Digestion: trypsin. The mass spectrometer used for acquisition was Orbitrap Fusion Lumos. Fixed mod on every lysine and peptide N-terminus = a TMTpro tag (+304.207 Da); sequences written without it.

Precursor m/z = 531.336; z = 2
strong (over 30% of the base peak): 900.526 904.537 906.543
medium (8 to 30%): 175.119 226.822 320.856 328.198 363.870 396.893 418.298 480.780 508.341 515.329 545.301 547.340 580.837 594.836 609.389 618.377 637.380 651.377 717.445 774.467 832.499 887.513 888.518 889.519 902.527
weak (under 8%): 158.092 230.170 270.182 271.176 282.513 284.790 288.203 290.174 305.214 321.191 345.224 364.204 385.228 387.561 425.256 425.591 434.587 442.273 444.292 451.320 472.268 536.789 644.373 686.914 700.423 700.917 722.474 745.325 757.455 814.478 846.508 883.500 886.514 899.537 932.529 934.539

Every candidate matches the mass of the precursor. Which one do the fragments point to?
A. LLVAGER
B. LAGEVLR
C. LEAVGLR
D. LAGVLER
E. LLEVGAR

Best fit: C

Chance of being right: 99%
Identified fragments: {"b3": 618.377, "b5": 774.467, "y5": 515.329, "y1": 175.119, "b2": 547.340, "b4": 717.445, "b1": 418.298, "y3-NH3": 328.198, "y6": 644.373, "y1-NH3": 158.092, "whole tag": 305.214, "y2-NH3": 271.176, "y3": 345.224, "y4": 444.292, "y2": 288.203, "internal VGL": 270.182}